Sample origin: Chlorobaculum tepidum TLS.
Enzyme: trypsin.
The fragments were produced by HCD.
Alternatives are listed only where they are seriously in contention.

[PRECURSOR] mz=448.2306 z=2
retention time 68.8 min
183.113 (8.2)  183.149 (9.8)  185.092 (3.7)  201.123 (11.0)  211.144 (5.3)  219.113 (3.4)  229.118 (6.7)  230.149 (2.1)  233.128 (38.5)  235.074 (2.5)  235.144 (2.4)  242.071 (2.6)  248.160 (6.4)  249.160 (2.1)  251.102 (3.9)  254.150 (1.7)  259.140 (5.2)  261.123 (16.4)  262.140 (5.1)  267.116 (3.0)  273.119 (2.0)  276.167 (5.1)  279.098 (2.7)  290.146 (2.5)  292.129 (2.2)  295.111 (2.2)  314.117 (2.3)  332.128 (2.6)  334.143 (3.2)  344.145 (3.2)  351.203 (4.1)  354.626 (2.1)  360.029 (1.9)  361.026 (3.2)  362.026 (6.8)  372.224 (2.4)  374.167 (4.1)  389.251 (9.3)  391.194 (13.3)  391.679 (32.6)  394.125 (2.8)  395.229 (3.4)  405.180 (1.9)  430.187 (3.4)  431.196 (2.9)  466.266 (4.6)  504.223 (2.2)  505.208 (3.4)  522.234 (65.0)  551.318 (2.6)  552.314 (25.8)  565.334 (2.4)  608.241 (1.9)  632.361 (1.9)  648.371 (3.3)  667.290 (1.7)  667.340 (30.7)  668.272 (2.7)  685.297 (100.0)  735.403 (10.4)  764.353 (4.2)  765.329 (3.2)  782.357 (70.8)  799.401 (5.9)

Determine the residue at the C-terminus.
It is arginine (R).

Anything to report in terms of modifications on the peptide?
No reportable modification.

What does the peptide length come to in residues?
7 residues.

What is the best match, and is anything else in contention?
LDDYLTR, probability 99%

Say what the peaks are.
a(2) 201.123
b(2) 229.118
y(2)-17 259.140
y(2) 276.167
b(3) 344.145
y(3)-17 372.224
y(3) 389.251
int DDY 394.125
y(4) 552.314
y(5) 667.340
y(6)-18 764.353

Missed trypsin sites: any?
None.